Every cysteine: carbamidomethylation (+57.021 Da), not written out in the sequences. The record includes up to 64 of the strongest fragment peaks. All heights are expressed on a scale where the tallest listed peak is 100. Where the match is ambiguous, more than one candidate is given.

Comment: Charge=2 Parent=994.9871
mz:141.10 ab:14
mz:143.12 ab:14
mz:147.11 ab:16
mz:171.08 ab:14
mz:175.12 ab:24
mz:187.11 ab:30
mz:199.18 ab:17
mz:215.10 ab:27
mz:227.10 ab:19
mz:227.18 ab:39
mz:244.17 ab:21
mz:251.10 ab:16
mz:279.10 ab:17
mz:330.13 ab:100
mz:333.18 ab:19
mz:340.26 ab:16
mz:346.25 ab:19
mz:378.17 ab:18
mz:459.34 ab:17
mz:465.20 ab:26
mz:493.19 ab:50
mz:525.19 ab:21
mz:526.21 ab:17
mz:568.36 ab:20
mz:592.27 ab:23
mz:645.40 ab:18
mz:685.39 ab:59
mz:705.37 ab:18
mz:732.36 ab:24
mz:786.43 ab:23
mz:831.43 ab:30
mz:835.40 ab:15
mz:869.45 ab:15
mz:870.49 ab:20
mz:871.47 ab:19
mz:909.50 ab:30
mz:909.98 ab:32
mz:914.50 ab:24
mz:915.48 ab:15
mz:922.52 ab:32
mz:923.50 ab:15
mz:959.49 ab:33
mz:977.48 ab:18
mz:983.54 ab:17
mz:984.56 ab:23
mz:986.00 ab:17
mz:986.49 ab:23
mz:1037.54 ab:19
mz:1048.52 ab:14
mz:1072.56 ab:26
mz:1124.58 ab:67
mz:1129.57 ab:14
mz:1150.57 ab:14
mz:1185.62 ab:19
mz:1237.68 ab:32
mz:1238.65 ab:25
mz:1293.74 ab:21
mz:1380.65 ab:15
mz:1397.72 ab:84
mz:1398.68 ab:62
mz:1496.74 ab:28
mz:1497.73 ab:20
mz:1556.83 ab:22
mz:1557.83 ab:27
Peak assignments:
330.13: b3
1397.72: y11
1124.58: y9
493.19: b4
922.52: y7
1237.68: y10
187.11: a2
1496.74: y12
215.10: b2
465.20: a4
346.25: y3
1037.54: y8
378.17: internal VDY
645.40: y5
459.34: y4
147.11: y1
1380.65: y11-NH3
Proposed sequence: DVDYVCISDNYWLGK[Methyl]K - moderate, 80% or DVDYVCISDNYWLGKK[Methyl] - very weak, 5%
The peaks do not settle the modification site.
Protein match: Cytosolic non-specific dipeptidase (CNDP2, Q96KP4) | Position in protein: 187-202 | Protein's organism: Homo sapiens | Measured neutral mass: 1987.960 Da

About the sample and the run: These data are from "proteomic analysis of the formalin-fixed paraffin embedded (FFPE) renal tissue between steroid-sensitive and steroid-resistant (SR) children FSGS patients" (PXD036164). The biological source of the sample is Homo sapiens. Experimental condition: material: kidney biopsy, formalin-fixed paraffin-embedded; clinical group: focal segmental glomerulosclerosis (children). Digestion enzyme: trypsin. Instrument and fragmentation method: Q Exactive HF, HCD.